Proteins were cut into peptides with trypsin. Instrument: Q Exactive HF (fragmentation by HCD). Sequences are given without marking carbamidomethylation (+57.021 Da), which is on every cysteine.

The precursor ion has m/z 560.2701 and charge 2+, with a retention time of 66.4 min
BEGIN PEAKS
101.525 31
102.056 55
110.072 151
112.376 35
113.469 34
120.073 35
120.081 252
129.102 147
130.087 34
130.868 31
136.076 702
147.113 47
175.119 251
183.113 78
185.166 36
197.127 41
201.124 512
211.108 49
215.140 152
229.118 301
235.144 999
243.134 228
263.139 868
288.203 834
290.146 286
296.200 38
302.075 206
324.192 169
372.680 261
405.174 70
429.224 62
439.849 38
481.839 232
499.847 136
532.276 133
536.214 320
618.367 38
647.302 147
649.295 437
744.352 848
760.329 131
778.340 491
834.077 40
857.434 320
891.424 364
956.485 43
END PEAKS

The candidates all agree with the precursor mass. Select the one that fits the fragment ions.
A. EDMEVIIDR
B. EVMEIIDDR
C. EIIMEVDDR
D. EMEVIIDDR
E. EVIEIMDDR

It's E: EVIEIMDDR.

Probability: 99%
Fragment assignments: 102.056 is a1, 175.119 is y1, 201.124 is a2, 211.108 is b2-18, 229.118 is b2, 290.146 is y2, 324.192 is b3-18, 405.174 is y3, 536.214 is y4, 649.295 is y5, 760.329 is y6-18, 778.340 is y6, 891.424 is y7